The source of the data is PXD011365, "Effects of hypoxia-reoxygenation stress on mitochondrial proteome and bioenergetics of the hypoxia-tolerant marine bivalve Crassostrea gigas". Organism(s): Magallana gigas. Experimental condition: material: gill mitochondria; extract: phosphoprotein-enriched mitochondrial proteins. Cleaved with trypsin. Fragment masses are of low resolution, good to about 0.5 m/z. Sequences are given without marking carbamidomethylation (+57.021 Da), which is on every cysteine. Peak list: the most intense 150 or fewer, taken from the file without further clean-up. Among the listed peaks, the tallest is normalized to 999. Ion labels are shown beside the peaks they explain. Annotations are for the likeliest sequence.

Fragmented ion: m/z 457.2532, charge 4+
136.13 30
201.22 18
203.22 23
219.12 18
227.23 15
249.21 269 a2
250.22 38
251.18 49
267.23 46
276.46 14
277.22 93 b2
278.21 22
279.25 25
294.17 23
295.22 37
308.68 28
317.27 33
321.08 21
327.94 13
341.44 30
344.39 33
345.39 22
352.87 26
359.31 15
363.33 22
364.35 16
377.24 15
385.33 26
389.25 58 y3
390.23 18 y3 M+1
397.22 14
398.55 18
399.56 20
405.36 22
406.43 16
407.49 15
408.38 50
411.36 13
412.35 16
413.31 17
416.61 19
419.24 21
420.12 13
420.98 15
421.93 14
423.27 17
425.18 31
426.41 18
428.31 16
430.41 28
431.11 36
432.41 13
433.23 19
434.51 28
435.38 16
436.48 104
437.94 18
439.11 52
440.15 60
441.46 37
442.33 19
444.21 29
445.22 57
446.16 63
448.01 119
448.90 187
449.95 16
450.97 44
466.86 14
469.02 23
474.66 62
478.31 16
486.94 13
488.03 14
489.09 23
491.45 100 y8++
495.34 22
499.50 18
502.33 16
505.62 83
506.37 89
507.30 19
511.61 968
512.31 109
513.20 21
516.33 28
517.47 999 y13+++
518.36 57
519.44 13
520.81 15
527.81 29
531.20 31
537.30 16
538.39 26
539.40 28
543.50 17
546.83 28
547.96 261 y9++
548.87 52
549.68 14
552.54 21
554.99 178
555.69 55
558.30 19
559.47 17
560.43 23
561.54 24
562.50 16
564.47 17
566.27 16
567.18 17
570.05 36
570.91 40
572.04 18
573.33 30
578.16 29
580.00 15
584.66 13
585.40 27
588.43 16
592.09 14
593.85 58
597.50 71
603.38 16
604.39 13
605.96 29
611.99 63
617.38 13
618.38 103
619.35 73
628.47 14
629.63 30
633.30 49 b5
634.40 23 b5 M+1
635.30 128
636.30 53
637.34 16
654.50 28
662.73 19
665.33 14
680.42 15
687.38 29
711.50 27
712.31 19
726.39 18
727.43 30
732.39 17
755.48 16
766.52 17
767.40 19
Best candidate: YIQNNVLHIDNLNKK
Est. probability: 50%
Alternatives: YIQNNVIHIDNLNKK, 50%
Neutral mass: 1824.984 Da